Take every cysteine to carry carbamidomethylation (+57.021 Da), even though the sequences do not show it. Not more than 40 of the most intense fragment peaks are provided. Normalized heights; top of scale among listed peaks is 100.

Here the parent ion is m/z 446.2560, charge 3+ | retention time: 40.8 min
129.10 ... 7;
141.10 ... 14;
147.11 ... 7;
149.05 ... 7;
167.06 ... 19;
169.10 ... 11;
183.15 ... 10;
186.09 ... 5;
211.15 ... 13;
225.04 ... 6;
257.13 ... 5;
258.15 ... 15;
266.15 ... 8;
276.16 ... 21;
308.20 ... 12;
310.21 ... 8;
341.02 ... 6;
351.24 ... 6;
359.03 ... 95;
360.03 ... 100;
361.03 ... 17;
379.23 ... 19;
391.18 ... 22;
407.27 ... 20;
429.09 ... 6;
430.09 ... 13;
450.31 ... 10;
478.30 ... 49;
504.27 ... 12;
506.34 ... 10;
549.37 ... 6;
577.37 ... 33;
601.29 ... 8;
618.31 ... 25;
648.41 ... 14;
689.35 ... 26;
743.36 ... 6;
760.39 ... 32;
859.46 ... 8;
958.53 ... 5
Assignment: APPLVVAANIDEK, secure
Elemental formula: C60H101N15O19; Theoretical neutral mass: 1335.7398 Da; Source protein: Ubiquitin-like modifier-activating enzyme 5 (UBA5, Q9GZZ9); Protein positions: 230-242; Order taken from the database: A1-P2
Interpreted peaks:
mz,ion
129.10,y_1-H2O
141.10,a_2
147.11,y_1
169.10,b_2
183.15,internal-PL-CO
186.09,internal-AN
211.15,internal-PL
257.13,internal-AAN
258.15,y_2-H2O
266.15,b_3
276.16,y_2
308.20,internal-PPL
310.21,internal-PLV
351.24,a_4
379.23,b_4
391.18,y_3
407.27,internal-PPLV
450.31,a_5
478.30,b_5
504.27,y_4
506.34,internal-PPLVV
577.37,b_6
601.29,y_5-NH3
618.31,y_5
648.41,b_7
689.35,y_6
743.36,y_7-NH3
760.39,y_7
859.46,y_8
958.53,y_9

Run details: This sample is of Homo sapiens origin. Fragmentation was done with HCD.